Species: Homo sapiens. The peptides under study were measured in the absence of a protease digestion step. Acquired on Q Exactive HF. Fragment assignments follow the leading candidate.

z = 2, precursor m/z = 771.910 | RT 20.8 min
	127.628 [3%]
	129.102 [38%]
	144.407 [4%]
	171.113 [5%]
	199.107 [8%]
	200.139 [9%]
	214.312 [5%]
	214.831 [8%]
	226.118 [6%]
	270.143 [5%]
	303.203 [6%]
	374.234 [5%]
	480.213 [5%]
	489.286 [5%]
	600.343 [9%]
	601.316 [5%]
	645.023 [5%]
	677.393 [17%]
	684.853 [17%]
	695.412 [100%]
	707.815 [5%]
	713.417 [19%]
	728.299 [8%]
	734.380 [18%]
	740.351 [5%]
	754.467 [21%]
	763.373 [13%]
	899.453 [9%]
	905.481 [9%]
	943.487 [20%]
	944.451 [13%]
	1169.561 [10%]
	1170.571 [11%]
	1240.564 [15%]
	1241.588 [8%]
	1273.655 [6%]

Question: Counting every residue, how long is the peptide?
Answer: 15 residues.

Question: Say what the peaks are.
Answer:
303.203	y3
374.234	y4
600.343	y6
1273.655	y12
199.107	b2
270.143	b3
943.487	b9
1169.561	b11
684.853	b13++
734.380	b14++
171.113	a2
1170.571	b11 M+1

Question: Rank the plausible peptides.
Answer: TPASLTTRDPEAKVG (99%)

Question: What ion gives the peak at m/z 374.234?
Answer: At m/z 374.234: y4, corresponding to the last 4 residues (AKVG), charge 1+.